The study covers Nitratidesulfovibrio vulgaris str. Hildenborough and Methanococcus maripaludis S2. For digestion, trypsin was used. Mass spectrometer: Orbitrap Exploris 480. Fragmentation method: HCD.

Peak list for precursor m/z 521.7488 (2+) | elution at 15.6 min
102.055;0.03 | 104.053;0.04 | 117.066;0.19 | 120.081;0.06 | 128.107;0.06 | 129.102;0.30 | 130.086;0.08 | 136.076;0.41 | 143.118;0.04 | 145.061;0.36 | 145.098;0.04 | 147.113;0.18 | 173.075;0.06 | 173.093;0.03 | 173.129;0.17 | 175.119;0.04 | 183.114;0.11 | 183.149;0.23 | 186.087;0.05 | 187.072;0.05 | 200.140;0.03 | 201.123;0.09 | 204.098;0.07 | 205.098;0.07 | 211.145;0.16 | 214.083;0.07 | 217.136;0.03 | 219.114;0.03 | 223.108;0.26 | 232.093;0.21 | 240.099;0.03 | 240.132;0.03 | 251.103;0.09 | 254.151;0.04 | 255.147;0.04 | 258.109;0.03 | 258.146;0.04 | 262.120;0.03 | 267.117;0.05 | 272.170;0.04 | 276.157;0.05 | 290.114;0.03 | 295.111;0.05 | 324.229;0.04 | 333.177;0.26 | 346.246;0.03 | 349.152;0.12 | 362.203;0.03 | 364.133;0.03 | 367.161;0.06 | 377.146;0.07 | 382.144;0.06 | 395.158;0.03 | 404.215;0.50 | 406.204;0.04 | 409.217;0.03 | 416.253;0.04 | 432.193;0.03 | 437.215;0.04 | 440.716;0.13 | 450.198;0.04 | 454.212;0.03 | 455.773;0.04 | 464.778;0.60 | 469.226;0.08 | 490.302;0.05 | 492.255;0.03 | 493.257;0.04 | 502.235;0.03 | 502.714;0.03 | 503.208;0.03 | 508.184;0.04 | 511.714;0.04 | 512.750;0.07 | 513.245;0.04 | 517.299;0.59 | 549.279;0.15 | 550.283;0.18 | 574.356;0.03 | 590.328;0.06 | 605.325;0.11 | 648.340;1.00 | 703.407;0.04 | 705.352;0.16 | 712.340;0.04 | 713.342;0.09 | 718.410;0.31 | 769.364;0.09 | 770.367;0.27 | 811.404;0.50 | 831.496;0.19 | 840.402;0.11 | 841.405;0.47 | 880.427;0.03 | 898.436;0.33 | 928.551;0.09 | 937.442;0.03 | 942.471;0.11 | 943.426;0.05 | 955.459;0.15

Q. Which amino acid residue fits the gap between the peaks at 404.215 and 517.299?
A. The gap equals 113.084 and corresponds to leucine or isoleucine (L/I), which has a residue mass of 113.084.

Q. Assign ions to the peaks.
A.
y1+ +K 147.113
y2+ +E 276.157
y3+ +G 333.177
y4+ +A 404.215
y5+ +I 517.299
y6+ +M 648.340
y7+ +Y 811.404
y7++ 406.204
y8+ +S 898.436
y9+ +G 955.459
b2+ +SG 145.061
b3+ +S 232.093
b4+ +Y 395.158
y1-H2O+ 129.102
y1-NH3+ 130.086
y2-H2O+ 258.146
y8-H2O+ 880.427
y8-H2O++ 440.716
y9-H2O+ 937.442
y9-H2O++ 469.226
b3-H2O+ 214.083
b4-H2O+ 377.146
b5-H2O+ 508.184
a2+ 117.066
a3+ 204.098
a4+ 367.161
int GE 187.072
int SY-CO 223.108
int AGE-H2O 240.099
int SY 251.103
int AGE 258.109
int YM-CO 267.117
int YM 295.111
int SYM-H2O 364.133
int SYM 382.144
immonium E 102.055
immonium M 104.053
immonium Y 136.076

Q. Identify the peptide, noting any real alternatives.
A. SGSYMIAGEK
Match confidence: 0.99
Likely also present: LPILDKNTK [z=2] - b2+ 211.145, b3+ 324.229, y3+ 362.203, y4+ 490.302, y5+ 605.325, y6+ 718.410, y7+ 831.496, y8+ 928.551